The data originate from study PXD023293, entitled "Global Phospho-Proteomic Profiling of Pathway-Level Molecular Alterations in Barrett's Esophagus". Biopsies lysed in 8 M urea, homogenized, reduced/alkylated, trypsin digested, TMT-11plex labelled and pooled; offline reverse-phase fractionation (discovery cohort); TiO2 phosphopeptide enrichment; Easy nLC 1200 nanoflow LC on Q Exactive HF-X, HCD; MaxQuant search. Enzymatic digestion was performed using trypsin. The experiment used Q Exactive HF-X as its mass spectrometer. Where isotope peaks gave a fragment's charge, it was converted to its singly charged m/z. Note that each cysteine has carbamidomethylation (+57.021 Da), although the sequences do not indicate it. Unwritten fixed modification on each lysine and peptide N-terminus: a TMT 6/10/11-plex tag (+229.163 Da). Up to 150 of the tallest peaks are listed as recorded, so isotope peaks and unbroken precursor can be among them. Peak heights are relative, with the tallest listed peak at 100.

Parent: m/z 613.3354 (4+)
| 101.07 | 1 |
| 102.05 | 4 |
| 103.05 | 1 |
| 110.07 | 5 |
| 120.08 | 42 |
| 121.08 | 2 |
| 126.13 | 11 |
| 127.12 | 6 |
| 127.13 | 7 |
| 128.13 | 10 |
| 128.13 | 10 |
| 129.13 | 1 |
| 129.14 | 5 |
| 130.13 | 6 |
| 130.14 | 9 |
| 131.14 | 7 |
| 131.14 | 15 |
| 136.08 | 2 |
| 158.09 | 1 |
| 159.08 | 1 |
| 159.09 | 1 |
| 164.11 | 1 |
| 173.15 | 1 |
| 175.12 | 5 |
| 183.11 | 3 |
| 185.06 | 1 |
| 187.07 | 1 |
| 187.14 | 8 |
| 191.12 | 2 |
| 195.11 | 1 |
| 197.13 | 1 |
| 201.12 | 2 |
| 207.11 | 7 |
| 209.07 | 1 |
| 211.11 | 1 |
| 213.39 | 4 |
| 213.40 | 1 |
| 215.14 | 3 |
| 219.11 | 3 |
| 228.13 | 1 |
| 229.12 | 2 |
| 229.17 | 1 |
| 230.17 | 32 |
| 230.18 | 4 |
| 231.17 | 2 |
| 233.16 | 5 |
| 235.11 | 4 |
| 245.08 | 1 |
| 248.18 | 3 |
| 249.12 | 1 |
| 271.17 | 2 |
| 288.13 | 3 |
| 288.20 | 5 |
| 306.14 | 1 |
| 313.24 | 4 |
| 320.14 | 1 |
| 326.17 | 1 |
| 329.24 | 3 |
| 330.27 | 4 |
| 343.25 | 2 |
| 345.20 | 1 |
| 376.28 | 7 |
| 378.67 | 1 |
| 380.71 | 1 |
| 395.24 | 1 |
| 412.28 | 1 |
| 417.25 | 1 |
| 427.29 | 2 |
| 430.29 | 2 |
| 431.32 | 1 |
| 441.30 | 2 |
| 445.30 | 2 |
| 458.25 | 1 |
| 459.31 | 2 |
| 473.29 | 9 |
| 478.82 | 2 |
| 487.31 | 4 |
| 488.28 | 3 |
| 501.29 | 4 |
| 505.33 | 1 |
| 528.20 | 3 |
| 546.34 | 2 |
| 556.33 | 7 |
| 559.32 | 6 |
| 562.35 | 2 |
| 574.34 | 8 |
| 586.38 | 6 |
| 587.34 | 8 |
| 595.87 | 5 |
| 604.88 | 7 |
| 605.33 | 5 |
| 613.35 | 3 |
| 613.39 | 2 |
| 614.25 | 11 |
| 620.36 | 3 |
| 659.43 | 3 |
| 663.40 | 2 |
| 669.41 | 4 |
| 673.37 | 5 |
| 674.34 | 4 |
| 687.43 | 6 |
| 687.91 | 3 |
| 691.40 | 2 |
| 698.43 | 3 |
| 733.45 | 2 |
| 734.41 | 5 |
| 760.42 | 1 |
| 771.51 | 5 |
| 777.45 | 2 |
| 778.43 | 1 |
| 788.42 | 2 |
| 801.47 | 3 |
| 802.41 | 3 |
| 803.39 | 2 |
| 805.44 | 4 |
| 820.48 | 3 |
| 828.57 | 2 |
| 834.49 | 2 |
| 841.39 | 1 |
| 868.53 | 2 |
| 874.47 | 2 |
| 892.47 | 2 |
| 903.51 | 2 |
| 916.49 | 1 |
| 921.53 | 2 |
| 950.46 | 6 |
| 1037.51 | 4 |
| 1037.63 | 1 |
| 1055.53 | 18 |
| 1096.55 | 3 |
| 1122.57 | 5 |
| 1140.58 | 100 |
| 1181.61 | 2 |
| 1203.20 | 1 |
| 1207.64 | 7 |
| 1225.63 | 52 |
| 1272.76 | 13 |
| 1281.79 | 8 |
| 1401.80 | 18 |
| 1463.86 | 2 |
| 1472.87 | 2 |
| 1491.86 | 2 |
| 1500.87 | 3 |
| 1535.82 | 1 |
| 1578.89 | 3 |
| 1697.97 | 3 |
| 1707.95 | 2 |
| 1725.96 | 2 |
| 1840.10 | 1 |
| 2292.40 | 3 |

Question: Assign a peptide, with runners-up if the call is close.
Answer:
  VTQDELKEVFEDAAEIR - 99%

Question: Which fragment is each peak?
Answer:
mz,ion
120.08,F immonium
230.17,cleaved tag
1401.80,b8+
131.14,tag reporter
1272.76,b7+
126.13,tag reporter
128.13,tag reporter
128.13,tag reporter
130.14,tag reporter
131.14,tag reporter
127.13,tag reporter
559.32,y5+
950.46,y8+
586.38,internal KEV
130.13,tag reporter
127.12,tag reporter
129.14,tag reporter
175.12,y1+
673.37,b4+
288.20,y2+
102.05,E immonium
674.34,y6+
1500.87,b9+
488.28,y4+
802.41,b5+
329.24,b1+
803.39,y7+
733.45,internal KEVF
271.17,y2-NH3+
231.17,cleaved tag 13C
430.29,b2+
121.08,F immonium 13C
1472.87,a9+
417.25,y3+
101.07,Q immonium
412.28,b2-H2O+
158.09,y1-NH3+
129.13,tag reporter
1535.82,y11+

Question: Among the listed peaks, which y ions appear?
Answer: y1, y2, y3, y4, y5, y6, y7, y8 and y11.

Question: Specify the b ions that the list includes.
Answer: b1, b2, b4, b5, b7, b8 and b9.

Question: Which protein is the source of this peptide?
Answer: Nucleolin (NCL, P19338), residues 404 to 420.

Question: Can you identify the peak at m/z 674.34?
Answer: At m/z 674.34 the ion is y6+, which denotes the last 6 residues (DAAEIR), charge 1+.